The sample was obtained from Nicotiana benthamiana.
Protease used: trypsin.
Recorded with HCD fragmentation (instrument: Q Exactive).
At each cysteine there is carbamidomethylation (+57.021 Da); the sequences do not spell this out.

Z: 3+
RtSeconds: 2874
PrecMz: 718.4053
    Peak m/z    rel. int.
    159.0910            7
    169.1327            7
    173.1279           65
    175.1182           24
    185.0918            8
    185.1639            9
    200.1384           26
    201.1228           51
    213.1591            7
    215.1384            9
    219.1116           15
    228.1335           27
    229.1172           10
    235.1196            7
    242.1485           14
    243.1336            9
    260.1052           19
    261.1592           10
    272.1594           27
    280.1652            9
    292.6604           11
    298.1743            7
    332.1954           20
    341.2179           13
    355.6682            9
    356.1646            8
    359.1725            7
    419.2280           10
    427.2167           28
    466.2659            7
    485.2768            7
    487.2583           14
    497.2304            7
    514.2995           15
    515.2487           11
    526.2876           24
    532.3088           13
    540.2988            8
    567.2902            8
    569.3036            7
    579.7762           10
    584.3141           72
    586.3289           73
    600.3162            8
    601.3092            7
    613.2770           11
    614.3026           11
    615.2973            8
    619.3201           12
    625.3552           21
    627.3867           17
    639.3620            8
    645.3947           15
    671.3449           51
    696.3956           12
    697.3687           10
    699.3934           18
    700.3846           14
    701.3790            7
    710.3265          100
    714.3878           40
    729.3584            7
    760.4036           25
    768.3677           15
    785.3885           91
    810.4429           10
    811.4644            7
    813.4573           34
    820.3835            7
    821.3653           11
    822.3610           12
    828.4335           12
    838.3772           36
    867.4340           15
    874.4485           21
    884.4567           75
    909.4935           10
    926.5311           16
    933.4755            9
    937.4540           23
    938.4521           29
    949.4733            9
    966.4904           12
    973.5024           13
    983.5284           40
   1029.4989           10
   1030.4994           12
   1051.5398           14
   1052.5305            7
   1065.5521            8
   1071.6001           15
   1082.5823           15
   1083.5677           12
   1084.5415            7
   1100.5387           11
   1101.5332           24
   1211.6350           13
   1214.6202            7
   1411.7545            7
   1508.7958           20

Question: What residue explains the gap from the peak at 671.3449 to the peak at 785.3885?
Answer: The residue mass of asparagine (N) is 114.0429, which matches the gap of 114.0436.

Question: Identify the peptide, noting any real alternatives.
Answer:
  TVAFLLPSIEVVVNSPPNTR, 99%

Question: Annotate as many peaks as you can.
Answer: y7+ 785.3885, y8+ 884.4567, y5+ 584.3141, a2+ 173.1279, b2+ 201.1228, y6+ 671.3449, y9+ 983.5284, int PSIE 427.2167, b3+ 272.1594, int PSIEV 526.2876, y1+ 175.1182, int PSIEVV 625.3552, y14+ 1508.7958, int AFL 332.1954, b6-H2O+ 627.3867, y10+ 1082.5823, b10+ 1071.6001, b6+ 645.3947, y7-NH3+ 768.3677, y8-NH3+ 867.4340, b5-H2O+ 514.2995, y4+ 487.2583, y11+ 1211.6350, b5+ 532.3088, y9-NH3+ 966.4904, y5++ 292.6604, b4+ 419.2280, y13-H2O++ 697.3687, int LPS-H2O 280.1652, y5-NH3+ 567.2902, y13+ 1411.7545, int LPS 298.1743